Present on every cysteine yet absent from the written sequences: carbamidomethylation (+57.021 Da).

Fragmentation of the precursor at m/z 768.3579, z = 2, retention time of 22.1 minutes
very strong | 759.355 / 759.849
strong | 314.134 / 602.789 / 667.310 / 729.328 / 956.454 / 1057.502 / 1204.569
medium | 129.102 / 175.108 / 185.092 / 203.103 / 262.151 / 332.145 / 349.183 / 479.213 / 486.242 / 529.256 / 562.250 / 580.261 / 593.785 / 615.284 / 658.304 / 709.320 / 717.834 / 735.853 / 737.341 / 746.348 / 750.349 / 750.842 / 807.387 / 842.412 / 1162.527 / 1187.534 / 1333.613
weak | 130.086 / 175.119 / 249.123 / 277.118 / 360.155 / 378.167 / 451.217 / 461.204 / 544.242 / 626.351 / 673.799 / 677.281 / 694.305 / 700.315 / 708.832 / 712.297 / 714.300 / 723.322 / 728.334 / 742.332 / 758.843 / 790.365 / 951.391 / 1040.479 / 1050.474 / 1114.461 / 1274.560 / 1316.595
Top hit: TTEFTNLNEHSSR
Confidence: 0.99
Formula: C63H98N20O25 | Explained intensity: 87% | Bonds covered: 12 of 12
Interpreted peaks: y1 = 175.119; y2 = 262.151; y3 = 349.183; y4 = 486.242; y5 = 615.284; y6 = 729.328; y7 = 842.412; y8 = 956.454; y9 = 1057.502; y9++ = 529.256; y10 = 1204.569; y10++ = 602.789; y11 = 1333.613; y11++ = 667.310; y12++ = 717.834; b2 = 203.103; b3 = 332.145; b4 = 479.213; b5 = 580.261; b6 = 694.305; b7 = 807.387; b9 = 1050.474; b10 = 1187.534; b11 = 1274.560; y6-NH3 = 712.297; y9-NH3 = 1040.479; y10-H2O++ = 593.785; y11-NH3 = 1316.595; y11-H2O++ = 658.304; y12-H2O++ = 708.832; y12-NH3++ = 709.320; b2-H2O = 185.092; b3-H2O = 314.134; b4-H2O = 461.204; b5-H2O = 562.250; b6-NH3 = 677.281; b7-NH3 = 790.365; a2 = 175.108; a4 = 451.217; p-H2O++ = 759.355; p-NH3++ = 759.849; int(FT) = 249.123; int(EF) = 277.118; int(TEF-H2O) = 360.155; int(TEF) = 378.167

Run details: The method of fragmentation was HCD. No biological sample was used; the peptides were synthesised.